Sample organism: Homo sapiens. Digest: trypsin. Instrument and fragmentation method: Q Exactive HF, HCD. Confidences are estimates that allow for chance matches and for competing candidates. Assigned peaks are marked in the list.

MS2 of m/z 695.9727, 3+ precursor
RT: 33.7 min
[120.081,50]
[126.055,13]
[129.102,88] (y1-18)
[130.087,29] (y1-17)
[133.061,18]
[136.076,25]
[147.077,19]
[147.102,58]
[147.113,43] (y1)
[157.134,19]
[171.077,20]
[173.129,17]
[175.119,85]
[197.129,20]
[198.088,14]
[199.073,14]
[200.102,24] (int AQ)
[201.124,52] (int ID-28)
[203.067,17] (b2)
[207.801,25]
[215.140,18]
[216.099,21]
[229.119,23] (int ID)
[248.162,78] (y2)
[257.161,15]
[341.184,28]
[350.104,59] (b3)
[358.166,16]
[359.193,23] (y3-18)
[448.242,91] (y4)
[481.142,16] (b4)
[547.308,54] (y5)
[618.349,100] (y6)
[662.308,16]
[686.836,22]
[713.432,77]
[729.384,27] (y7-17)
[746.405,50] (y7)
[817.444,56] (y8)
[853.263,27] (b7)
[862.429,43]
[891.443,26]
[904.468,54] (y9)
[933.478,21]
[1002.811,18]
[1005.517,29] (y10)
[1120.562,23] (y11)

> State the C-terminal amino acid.
Lysine, written K.

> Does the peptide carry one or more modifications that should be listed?
Yes, as follows: oxidation on M3.

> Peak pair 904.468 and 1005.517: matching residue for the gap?
Peak-to-peak difference 101.049; matches threonine (T), residue mass 101.048.

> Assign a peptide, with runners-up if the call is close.
#1 SDM[Oxidation]MEENIDTSAQAVAETK, probability 0.90
#2 SDMM[Oxidation]EENIDTSAQAVAETK, probability 0.05
The doubt is over which residue is modified.

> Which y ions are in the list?
y1, y2, y4, y5, y6, y7, y8, y9, y10 and y11.

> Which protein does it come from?
High mobility group nucleosome-binding domain-containing protein 5 (HMGN5, P82970), residues 49 to 67.

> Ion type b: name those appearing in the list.
b2, b3, b4 and b7.